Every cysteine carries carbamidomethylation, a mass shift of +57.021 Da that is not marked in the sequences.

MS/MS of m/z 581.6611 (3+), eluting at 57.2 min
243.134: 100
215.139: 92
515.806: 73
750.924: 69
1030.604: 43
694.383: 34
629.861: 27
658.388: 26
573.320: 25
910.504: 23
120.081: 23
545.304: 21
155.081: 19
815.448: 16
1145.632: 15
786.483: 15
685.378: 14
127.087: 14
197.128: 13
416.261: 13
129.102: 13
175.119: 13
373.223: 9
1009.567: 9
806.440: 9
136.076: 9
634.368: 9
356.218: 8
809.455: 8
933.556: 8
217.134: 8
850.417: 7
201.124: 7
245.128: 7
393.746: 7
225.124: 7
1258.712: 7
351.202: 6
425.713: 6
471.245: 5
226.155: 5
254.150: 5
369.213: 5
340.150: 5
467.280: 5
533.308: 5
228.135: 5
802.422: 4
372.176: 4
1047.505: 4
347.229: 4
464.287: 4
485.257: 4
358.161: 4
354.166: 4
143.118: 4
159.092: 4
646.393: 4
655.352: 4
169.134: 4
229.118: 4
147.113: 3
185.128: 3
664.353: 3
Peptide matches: {"LEIEIDPFKIEGAIR": "very high"}
Modifications: none
Calculated mass: 1741.9614 Da
Bond coverage: 12 of 14
Protein match: CpaF family protein (trbB, Q7WWY3)
Residues: 62-76
Species: Cupriavidus necator
Precursor neutral mass: 1741.961 Da
What each peak is: 120.081 -> imm(F) | 175.119 -> y1 | 185.128 -> int AI | 201.124 -> int ID-28 | 215.139 -> a2 | 217.134 -> int PF-28 | 225.124 -> b2-18 | 229.118 -> int ID | 243.134 -> b2 | 245.128 -> int PF | 340.150 -> int EID-18 | 354.166 -> int EIE-18 | 356.218 -> b3 | 358.161 -> int EID | 372.176 -> int EIE | 373.223 -> int PFK | 393.746 -> y7^2+ | 416.261 -> y4 | 467.280 -> y8^2+ | 471.245 -> int IEID | 485.257 -> b4 | 515.806 -> y9^2+ | 545.304 -> y5 | 573.320 -> y10^2+ | 629.861 -> y11^2+ | 655.352 -> b11-18^2+ | 658.388 -> y6 | 685.378 -> y12-18^2+ | 694.383 -> y12^2+ | 750.924 -> y13^2+ | 786.483 -> y7 | 806.440 -> y14-18^2+ | 815.448 -> y14^2+ | 933.556 -> y8 | 1030.604 -> y9 | 1145.632 -> y10 | 1258.712 -> y11

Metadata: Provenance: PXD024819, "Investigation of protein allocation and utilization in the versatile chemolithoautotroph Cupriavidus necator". The sample under study is from Cupriavidus necator H16. Sample conditions: strain: H16 (DSM 428); genome: GCA_000009285.2; material: whole cells; setting: chemostat steady state; medium: minimal medium, ammonium limitation (fructose carbon source); dilution rate: 0.20 per hour. The proteins underwent trypsin digestion. Mass spectrometer Q Exactive HF, fragmentation HCD.